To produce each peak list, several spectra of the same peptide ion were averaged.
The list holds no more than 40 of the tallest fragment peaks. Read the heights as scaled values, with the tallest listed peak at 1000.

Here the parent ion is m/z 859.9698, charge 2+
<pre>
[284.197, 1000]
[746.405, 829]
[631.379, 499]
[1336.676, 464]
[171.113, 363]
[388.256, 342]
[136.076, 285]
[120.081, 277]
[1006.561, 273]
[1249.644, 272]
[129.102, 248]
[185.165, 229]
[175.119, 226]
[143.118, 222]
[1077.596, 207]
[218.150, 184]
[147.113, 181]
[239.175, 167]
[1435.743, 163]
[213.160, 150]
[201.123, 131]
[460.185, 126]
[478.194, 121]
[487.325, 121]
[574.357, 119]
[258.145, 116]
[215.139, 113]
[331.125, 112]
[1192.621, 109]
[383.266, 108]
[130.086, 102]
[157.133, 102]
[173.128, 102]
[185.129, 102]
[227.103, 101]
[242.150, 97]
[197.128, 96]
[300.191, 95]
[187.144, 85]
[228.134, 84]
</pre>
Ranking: {"GLIVSGDAFIN[Deamidated]GSVGLAK": 0.99}
Modified residues: deamidation on N11 | Bonds covered: 14 of 17 | Source protein: 5'-methylthioadenosine/S-adenosylhomocysteine nucleosidase (mtnN, P0AF12) | Position in protein: 143-160 | Taxon: Escherichia coli | Stretches of unproven order: G1-L2, F9-I10, G15-L16
Fragment ions: Imm-F (120.081) | y1-H2O (129.102) | y1-NH3 (130.086) | a2 (143.118) | y1 (147.113) | int. LA-CO (157.133) | b2 (171.113) | int. LA (185.129) | int. IV-CO (185.165) | y2-NH3 (201.123) | int. IV (213.160) | y2 (218.150) | int. GLA (242.150) | b3 (284.197) | int. IVS (300.191) | int. SGDA (331.125) | b4 (383.266) | y4 (388.256) | y5 (487.325) | y6 (574.357) | y7 (631.379) | y8 (746.405) | y10 (1006.561) | y11 (1077.596) | y12 (1192.621) | y13 (1249.644) | y14 (1336.676) | y15 (1435.743)

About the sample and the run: In terms of species, the sample is from Escherichia coli. Frag. method: HCD.